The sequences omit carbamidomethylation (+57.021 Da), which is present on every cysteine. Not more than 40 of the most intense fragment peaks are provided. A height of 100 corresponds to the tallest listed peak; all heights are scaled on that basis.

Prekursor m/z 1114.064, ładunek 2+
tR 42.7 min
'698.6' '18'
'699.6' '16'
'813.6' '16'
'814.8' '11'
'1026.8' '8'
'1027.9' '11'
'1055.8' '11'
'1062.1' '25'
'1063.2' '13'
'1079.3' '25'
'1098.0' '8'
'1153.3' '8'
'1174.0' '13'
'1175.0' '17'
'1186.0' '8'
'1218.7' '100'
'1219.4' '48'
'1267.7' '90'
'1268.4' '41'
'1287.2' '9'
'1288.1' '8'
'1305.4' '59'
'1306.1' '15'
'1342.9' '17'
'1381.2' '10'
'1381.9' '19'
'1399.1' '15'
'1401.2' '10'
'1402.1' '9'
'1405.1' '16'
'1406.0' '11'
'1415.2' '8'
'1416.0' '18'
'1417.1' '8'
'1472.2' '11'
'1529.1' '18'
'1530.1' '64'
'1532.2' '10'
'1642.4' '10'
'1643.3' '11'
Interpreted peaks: y6 698.6, y7 +D 813.6, y9 +NV 1026.8, y10 +F 1174.0, y11 +I 1287.2, y12 +N 1401.2, y13 +A 1472.2, y14 +G 1529.1, y15 +I 1642.4, b14 1530.1, y7 13C 814.8, y11 13C 1288.1, y12 13C 1402.1, y15 13C 1643.3
First choice: NNDEIIGANIFNVDPNLNLK - uncertain, 60%
Observed mass: 2226.113 Da

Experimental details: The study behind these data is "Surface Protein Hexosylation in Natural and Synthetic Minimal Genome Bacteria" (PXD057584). Species listed for the study: Mycoplasmoides genitalium G37 and Mycoplasma mycoides subsp. capri str. GM12. Sample conditions: strain: JCVI-Syn3A; material: membrane-enriched cell fraction; genotype: synthetic minimal genome; medium: SP4 medium with 3 mg/mL maltose; time: stationary phase; extract: trypsin/Lys-C digest, C18 cleanup. Protein digestion was performed with trypsin. Mass spectrometer: LTQ Orbitrap Velos Pro. Fragment masses are of low resolution, good to about 0.5 m/z.